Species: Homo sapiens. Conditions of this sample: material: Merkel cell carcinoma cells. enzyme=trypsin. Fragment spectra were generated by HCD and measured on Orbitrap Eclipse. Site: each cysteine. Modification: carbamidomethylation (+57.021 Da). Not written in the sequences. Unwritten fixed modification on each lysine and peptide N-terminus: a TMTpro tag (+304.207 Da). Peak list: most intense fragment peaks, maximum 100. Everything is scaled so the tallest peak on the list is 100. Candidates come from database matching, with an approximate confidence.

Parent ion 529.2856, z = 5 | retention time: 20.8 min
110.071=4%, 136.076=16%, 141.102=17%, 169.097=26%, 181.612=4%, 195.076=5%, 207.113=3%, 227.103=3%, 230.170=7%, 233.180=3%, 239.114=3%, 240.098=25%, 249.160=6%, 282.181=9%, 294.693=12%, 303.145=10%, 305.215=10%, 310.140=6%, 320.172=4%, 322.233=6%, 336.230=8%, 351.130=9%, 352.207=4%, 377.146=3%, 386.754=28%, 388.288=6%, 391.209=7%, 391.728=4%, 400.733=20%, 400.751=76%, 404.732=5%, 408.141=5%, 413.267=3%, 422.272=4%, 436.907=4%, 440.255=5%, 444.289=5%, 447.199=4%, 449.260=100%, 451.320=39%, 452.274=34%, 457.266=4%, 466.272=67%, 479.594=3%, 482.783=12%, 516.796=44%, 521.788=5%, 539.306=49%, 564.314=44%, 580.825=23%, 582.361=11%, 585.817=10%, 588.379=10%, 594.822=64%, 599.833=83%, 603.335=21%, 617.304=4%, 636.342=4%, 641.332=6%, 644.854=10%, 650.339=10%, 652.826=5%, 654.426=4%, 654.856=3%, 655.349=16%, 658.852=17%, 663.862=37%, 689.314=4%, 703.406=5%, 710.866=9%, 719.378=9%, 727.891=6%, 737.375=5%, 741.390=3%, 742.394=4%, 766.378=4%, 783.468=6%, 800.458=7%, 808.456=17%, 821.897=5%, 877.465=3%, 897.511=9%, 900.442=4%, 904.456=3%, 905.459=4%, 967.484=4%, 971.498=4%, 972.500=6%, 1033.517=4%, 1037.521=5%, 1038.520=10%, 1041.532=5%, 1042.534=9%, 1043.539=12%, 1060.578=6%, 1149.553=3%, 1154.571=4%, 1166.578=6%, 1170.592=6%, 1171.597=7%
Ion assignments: 136.076 immonium Y | 227.103 int PE | 305.215 whole tag | 320.172 int YR | 336.230 b3^2 | 391.209 int AYR | 400.751 b4^2 | 404.732 y4^2 | 451.320 y1 | 457.266 b5-18^2 | 466.272 b5^2 | 482.783 y5^2 | 521.788 b6-18^2 | 564.314 y6^2 | 582.361 y2 | 585.817 b7-18^2 | 594.822 b7^2 | 599.833 y7^2 | 650.339 b8-17^2 | 654.426 b3-17 | 654.856 y8-18^2 | 655.349 y8-17^2 | 658.852 b8^2 | 663.862 y8^2 | 719.378 y9-17^2 | 727.891 y9^2 | 783.468 b4-17 | 808.456 y4 | 1060.578 b6
Best candidate: RPLEMEQQQAYRPEMK, probability 99%
Formula: C102[13C]14H190N28[15N]4O33S2; Calculated monoisotopic mass: 2641.3966 Da; Precursor error: -1.9 ppm; Cleavages seen: 12 of 15; From protein: Heterogeneous nuclear ribonucleoprotein U-like protein 1 (HNRNPUL1, Q9BUJ2); Residues: 127-142; Organism: Homo sapiens; Measured neutral mass: 2641.392 Da; Order not fixed by the main ion series: R1-L3, P13-E14